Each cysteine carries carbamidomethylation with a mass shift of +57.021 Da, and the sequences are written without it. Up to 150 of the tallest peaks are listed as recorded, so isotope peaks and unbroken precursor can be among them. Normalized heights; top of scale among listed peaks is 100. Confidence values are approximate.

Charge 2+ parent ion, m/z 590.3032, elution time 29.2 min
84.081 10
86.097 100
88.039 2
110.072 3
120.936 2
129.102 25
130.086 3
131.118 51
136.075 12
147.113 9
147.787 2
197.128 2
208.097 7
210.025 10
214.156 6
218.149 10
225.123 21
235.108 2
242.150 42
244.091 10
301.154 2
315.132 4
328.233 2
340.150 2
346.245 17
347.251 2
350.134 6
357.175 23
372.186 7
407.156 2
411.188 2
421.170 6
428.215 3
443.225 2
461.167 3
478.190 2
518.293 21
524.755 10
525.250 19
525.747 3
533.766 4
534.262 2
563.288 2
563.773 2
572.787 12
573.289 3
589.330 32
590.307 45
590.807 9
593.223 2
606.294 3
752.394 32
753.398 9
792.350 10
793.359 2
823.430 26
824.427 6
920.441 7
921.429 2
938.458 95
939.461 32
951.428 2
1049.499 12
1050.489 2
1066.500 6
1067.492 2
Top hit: LQDAYAGDKAK
Certainty: 99%
PTMs: none | Molecular formula: C51H82N14O18 | Error: -1.1 ppm | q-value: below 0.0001 | Order not shown by the fragments: Y5-A6, G7-D8
Interpreted peaks:
- 84.08: Imm-K-17
- 86.10: Imm-L/I
- 88.04: Imm-D
- 129.10: y1-18
- 130.09: y1-17
- 136.08: Imm-Y
- 147.11: y1
- 214.16: a2
- 218.15: y2
- 225.12: b2-17
- 235.11: int. AY
- 242.15: b2
- 244.09: int. QD
- 315.13: int. QDA
- 328.23: y3-18
- 340.15: b3-17
- 346.25: y3
- 347.25: y3 M+1
- 350.13: int. DAY
- 357.18: b3
- 372.19: int. AGDK
- 407.16: int. YAGD
- 411.19: b4-17
- 421.17: int. DAYA
- 428.22: b4
- 478.19: int. QDAY
- 518.29: y5
- 524.76: y10-18^2
- 525.25: y10-17^2
- 525.75: y10-17^2 M+1
- 533.77: y10^2
- 590.31: precursor^2
- 590.81: precursor^2 M+1
- 752.39: y7
- 753.40: y7 M+1
- 823.43: y8
- 824.43: y8 M+1
- 920.44: y9-18
- 921.43: y9-17
- 938.46: y9
- 939.46: y9 M+1
- 1049.50: y10-17

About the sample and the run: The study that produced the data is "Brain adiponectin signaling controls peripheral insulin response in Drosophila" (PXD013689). This one is from Drosophila melanogaster. Conditions of this sample: material: whole larvae lysate; extract: anti-Myc immunoprecipitation. Digestion enzyme: trypsin. MS/MS acquired on Q Exactive.